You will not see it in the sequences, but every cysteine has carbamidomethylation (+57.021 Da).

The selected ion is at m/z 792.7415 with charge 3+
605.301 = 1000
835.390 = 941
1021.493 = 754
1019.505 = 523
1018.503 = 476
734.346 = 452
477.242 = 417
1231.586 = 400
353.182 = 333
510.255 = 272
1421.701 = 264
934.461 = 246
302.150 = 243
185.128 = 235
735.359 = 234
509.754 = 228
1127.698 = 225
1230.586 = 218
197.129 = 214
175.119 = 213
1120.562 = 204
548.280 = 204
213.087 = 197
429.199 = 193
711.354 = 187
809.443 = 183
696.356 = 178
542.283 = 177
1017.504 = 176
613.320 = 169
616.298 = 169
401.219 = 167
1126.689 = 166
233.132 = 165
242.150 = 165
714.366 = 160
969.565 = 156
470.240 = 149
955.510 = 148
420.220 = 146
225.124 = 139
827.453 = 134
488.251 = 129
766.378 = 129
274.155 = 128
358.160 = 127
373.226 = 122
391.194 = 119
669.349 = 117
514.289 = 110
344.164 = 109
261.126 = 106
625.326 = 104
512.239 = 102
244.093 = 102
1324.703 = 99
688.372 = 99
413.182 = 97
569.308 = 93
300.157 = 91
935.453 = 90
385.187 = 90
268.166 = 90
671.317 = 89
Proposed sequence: ALEDLATLQPGFVSVTEGAGGSTR
Chance of being right: 99%
Theoretical neutral mass: 2375.1969 Da | Intensity explained: 56% | Backbone bonds with an ion: 17 of 23 | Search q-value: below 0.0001 | Protein: Methylenetetrahydrofolate reductase (metF, Q1D7X5) | Order taken from the database: A1-L2, E3-D4, P10-F12, G21-T23
Peak assignments:
y1: 175.119
b2: 185.128
internal LQ: 242.150
internal DLA: 300.157
internal PGF: 302.150
internal LED: 358.160
internal PGFV: 401.219
y4: 420.220
b4: 429.199
y5: 477.242
internal PGFVS: 488.251
a5: 514.289
b5: 542.283
y6: 548.280
y7: 605.301
b6: 613.320
b7-H2O: 696.356
y15++: 711.354
b7: 714.366
y8: 734.346
y16-H2O++: 766.378
b8-H2O: 809.443
b8: 827.453
y9: 835.390
y10: 934.461
b9: 955.510
y11: 1021.493
y12: 1120.562
y15: 1421.701

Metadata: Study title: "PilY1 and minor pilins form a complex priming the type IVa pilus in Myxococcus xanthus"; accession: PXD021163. Origin (species): Myxococcus xanthus DK 1622. Experimental condition: strain: DK1622 derivative. Proteolysis was carried out with trypsin. Instrument | Q Exactive.